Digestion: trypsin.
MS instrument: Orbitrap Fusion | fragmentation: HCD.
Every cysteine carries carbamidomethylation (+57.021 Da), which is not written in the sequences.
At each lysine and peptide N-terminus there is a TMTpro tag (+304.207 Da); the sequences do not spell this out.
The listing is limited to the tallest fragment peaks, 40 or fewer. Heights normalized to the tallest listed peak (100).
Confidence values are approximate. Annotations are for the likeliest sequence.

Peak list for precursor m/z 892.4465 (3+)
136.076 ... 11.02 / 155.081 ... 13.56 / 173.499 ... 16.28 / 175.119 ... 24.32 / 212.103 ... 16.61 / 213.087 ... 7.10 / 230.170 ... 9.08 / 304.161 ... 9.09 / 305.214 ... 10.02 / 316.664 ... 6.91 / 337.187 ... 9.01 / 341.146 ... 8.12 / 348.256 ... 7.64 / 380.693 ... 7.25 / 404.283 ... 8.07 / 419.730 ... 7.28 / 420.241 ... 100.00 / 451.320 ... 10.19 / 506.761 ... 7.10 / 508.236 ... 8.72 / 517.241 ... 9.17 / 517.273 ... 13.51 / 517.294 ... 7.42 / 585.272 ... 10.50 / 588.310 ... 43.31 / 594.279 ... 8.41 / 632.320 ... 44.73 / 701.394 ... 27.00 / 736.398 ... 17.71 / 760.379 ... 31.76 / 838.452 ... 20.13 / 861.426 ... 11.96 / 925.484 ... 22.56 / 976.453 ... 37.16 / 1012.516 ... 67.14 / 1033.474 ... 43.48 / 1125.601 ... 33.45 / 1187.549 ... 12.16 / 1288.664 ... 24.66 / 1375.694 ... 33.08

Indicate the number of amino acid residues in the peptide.
22 amino acid residues.

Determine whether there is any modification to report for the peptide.
The answer is no.

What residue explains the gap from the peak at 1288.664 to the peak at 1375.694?
The peaks are 87.030 apart, matching serine (S) with residue mass 87.032.

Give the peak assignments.
mz,ion
175.119,y1 +R
304.161,y2 +E
517.273,y4 +NV
588.310,y5 +A
701.394,y6 +I
838.452,y7 +H
419.730,y7 2+
925.484,y8 +S
1012.516,y9 +S
506.761,y9 2+
1125.601,y10 +L
1288.664,y11 +Y
1375.694,y12 +S
420.241,b1 +D
517.294,b2 +P
632.320,b3 +D
760.379,b4 +Q
861.426,b5 +T
976.453,b6 +D
1033.474,b7 +G
1187.549,b9 +PG
155.081,internal-GP
212.103,internal-GPG
213.087,internal-PD
341.146,internal-PDQ
136.076,Y immonium
305.214,tag ion

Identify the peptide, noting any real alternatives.
1. DPDQTDGPGLSYLSSHIANVER (99%)

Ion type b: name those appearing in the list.
b1, b2, b3, b4, b5, b6, b7 and b9.

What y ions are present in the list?
y1, y2, y4, y5, y6, y7, y8, y9, y10, y11 and y12.